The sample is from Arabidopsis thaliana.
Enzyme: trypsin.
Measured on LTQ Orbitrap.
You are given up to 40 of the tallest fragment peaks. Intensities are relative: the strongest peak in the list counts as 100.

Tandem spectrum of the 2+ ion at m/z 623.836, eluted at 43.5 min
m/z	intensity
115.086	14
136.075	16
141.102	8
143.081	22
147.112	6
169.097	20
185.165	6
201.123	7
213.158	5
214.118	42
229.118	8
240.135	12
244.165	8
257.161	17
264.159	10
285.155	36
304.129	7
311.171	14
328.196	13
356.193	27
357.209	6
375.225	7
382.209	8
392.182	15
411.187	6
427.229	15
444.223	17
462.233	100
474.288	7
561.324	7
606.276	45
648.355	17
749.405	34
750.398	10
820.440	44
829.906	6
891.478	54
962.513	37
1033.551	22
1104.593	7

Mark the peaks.
891.478 y9 | 820.440 y8 | 214.118 b3 | 962.513 y10 | 285.155 b4 | 749.405 y7 | 356.193 b5 | 1033.551 y11 | 143.081 b2 | 648.355 y6 | 257.161 a4 | 427.229 b6 | 115.086 a2 | 328.196 a5 | 229.118 internal VE | 561.324 y5 | 474.288 y4 | 201.123 internal VE-CO | 375.225 y3 | 1104.593 y12 | 147.112 y1 | 357.209 y3-H2O

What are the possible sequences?
AAAAAAATSSVEVK - very high

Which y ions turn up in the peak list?
y1, y3, y4, y5, y6, y7, y8, y9, y10, y11 and y12.

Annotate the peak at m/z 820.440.
The ion observed at m/z 820.440 is y8. It represents the last 8 residues (ATSSVEVK), charge 1+.

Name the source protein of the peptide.
Eukaryotic translation initiation factor 5B (AT9943_LOCUS5686, A0A7G2E3E1), residues 368 to 381; the same sequence is also encoded elsewhere (other genes: 6).

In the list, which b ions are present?
b2, b3, b4, b5 and b6.